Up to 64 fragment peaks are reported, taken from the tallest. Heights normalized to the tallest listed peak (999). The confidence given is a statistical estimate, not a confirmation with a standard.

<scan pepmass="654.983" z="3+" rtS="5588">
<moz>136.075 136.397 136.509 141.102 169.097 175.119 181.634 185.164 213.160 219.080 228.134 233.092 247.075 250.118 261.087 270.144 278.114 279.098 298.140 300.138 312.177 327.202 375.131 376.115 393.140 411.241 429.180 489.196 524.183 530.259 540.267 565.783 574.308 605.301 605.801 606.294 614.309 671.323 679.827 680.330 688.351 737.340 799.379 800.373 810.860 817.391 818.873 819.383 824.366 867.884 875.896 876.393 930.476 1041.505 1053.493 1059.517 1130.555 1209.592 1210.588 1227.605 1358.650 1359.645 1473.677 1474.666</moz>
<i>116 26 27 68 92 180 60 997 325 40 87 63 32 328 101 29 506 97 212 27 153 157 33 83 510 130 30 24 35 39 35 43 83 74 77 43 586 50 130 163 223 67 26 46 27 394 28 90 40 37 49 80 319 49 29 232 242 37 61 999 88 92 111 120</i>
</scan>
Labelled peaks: 136.075 [imm. Y] | 141.102 [PA-CO internal] | 169.097 [PA internal] | 175.119 [y1] | 185.164 [a2] | 213.160 [b2] | 219.080 [DM-CO internal] | 228.134 [IN internal] | 247.075 [DM internal] | 250.118 [NY-CO internal] | 278.114 [NY internal] | 279.098 [YD internal] | 298.140 [PAE internal] | 300.138 [MPA internal] | 312.177 [y2] | 327.202 [b3] | 393.140 [NYD internal] | 411.241 [y3] | 429.180 [MPAE internal] | 524.183 [NYDM internal] | 530.259 [y8++] | 540.267 [PAEIE internal] | 565.783 [y9++] | 574.308 [y4] | 605.801 [y10-NH3++] | 614.309 [y10++] | 671.323 [y5-NH3] | 679.827 [y11++] | 680.330 [y11++ M+1] | 688.351 [y5] | 737.340 [y12++] | 799.379 [y6-H2O] | 800.373 [y6-NH3] | 817.391 [y6] | 818.873 [y13++] | 875.896 [y14++] | 876.393 [y14++ M+1] | 930.476 [y7] | 1041.505 [y8-H2O] | 1059.517 [y8] | 1130.555 [y9] | 1209.592 [y10-H2O] | 1210.588 [y10-NH3] | 1227.605 [y10] | 1358.650 [y11] | 1359.645 [y11 M+1] | 1473.677 [y12]
Best candidate: VINYDMPAEIENYVHR
How sure: 99%
Lower-ranked matches: none
Calculated mass: 1961.9305 Da; Share of listed intensity explained: 90%; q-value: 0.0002; Order taken from the database: V1-I2

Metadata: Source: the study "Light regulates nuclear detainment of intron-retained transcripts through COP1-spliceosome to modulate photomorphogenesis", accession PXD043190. The analysed material came from Arabidopsis thaliana. The peptides result from digestion with trypsin. Precursors were fragmented using HCD; instrument: Orbitrap Fusion.